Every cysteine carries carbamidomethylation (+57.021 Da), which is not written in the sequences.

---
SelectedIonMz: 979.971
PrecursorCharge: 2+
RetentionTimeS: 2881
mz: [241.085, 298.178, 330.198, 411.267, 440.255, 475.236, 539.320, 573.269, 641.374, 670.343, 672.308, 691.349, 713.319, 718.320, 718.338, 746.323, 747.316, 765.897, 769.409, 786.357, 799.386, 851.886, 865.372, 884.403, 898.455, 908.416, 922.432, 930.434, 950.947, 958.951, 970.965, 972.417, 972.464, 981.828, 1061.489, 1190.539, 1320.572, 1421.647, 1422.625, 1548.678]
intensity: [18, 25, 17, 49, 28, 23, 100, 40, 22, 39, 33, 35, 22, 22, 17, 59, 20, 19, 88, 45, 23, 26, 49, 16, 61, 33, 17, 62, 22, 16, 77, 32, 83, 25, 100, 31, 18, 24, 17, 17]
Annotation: 573.269 = y5, 865.372 = y7 +YE, 1061.489 = y9 +PV, 1190.539 = y10 +E, 1548.678 = y13 +QTE, 930.434 = y16++ +PTI, 298.178 = b3 +VPT, 411.267 = b4 +I, 539.320 = b5 +Q, 769.409 = b7 +TE, 898.455 = b8 +E, 970.965 = parent-H2O++, 440.255 = int(PTIQ), 670.343 = int(PTIQTE)
Possible identities: {"VPTIQTEEPVYEDEGPR": 0.99}
Mods: none
Molecular formula: C85H131N21O32
Calculated mass: 1957.9269 Da
Explained intensity: 52%
Bond coverage: 8 of 16
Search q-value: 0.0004
Measured neutral mass: 1957.927 Da
Stretches of unproven order: P2-T3, T6-E7, P9-V10, Y11-E12, D13-R17

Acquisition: Source organism: Adineta vaga. Experimental condition: material: whole animal soluble protein extract. Protease used: trypsin. MS/MS acquired on timsTOF Pro.